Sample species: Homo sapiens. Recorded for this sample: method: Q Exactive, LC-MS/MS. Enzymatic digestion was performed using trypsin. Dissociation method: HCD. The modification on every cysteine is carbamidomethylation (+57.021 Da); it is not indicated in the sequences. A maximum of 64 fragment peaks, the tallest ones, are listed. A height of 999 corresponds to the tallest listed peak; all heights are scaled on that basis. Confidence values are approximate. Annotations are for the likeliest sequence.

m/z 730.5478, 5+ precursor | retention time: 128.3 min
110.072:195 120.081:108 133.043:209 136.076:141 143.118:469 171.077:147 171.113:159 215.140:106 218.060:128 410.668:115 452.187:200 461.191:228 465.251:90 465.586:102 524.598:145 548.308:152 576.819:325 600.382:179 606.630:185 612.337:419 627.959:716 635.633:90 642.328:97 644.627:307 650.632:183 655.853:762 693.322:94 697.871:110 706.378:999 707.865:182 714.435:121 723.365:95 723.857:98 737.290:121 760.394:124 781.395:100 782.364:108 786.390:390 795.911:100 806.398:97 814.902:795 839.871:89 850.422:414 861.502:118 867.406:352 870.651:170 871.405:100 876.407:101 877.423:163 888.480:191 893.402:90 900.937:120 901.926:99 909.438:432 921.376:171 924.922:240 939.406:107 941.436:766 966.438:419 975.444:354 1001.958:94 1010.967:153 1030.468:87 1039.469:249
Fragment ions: {"imm H": 110.07, "imm F": 120.08, "imm C(cam)": 133.04, "a2": 143.12, "b2": 171.11, "internal LT": 215.14, "internal GC": 218.06, "y14^3": 524.60, "y9^2": 548.31, "y10^2": 576.82, "y5": 600.38, "y11^2": 612.34, "b18^3": 650.63, "y12^2": 655.85, "b20^3": 693.32, "y13-17^2": 697.87, "y13^2": 706.38, "y14^2": 786.39, "y15-17^2": 806.40, "y15^2": 814.90, "y16^2": 850.42, "y7": 861.50, "b16^2": 867.41, "y17^2": 900.94, "b17^2": 924.92, "b18-18^2": 966.44, "b18^2": 975.44, "b19-18^2": 1001.96, "b19^2": 1010.97, "b20-18^2": 1030.47, "b20^2": 1039.47}
Candidate peptides:
* GLTEGLHGFHVHEFGDN[+0.9840]TAGCTSAGPHFNPLSRK (0.90)
PTMs: deamidation on N17; Calculated monoisotopic mass: 3647.6964 Da; Precursor error: +1.7 ppm; Bonds covered: 13 of 33; Source protein: Superoxide dismutase [Cu-Zn] (SOD1, P00441); Organism: Homo sapiens